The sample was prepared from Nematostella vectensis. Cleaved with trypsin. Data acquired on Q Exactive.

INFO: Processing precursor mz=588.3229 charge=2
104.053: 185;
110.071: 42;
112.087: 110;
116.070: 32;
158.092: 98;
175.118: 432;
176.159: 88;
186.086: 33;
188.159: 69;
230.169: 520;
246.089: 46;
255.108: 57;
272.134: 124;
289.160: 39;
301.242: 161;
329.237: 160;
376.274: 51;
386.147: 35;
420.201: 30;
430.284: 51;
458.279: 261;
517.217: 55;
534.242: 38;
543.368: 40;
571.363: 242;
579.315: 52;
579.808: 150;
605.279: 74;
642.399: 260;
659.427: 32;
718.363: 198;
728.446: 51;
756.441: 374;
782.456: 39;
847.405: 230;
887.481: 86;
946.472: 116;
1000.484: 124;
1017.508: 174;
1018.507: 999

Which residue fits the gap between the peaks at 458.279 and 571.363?
The distance between the peaks is 113.084, which fits the residue mass of leucine or isoleucine (L/I), 113.084.

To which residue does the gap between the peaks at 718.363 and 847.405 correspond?
Gap of 129.042 observed, consistent with residue mass 129.043 for glutamate (E).

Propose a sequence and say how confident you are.
[TMT6plex]-VELANMNR
Est. probability: 99%

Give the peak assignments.
- Imm-M, 104.053
- Imm-R-NH3, 112.087
- y1-NH3, 158.092
- y1, 175.118
- int AN, 186.086
- cleaved tag, 230.169
- int NM, 246.089
- y2-NH3, 272.134
- y2, 289.160
- a1, 301.242
- b1, 329.237
- y3, 420.201
- a2, 430.284
- b2, 458.279
- y4-NH3, 517.217
- y4, 534.242
- a3, 543.368
- b3, 571.363
- p-H2O++, 579.315
- p-NH3++, 579.808
- y5, 605.279
- b4, 642.399
- y6, 718.363
- a5, 728.446
- b5, 756.441
- y7, 847.405
- b6, 887.481

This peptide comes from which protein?
Ubiquitin-like modifier-activating enzyme 5 (NEMVEDRAFT_v1g189522, A7SGA5), residues 101 to 108.

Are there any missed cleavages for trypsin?
Zero.

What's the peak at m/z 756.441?
mz=756.441; ion=b5; description=the first 5 residues (VELAN), charge 1+